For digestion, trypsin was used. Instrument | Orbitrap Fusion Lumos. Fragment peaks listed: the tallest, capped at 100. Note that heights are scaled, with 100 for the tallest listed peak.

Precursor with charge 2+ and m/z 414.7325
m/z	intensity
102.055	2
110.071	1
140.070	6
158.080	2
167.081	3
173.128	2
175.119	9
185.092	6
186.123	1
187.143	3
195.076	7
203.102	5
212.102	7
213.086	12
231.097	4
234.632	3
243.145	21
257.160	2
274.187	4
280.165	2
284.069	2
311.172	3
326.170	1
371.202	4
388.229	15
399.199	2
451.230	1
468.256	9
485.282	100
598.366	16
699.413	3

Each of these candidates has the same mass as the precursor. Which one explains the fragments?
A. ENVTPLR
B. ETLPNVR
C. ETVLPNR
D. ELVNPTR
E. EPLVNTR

Chosen: B (ETLPNVR). b and y ions matched to peaks: 2 for A, 8 for B, 4 for C, 2 for D and 2 for E.

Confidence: 99%
Marked peaks:
m/z 102.055: a1
m/z 175.119: y1
m/z 203.102: a2
m/z 212.102: internal PN
m/z 213.086: b2-H2O
m/z 231.097: b2
m/z 234.632: y4-NH3^2+
m/z 243.145: y4^2+
m/z 257.160: y2-NH3
m/z 274.187: y2
m/z 311.172: internal PNV
m/z 326.170: b3-H2O
m/z 371.202: y3-NH3
m/z 388.229: y3
m/z 468.256: y4-NH3
m/z 485.282: y4
m/z 598.366: y5
m/z 699.413: y6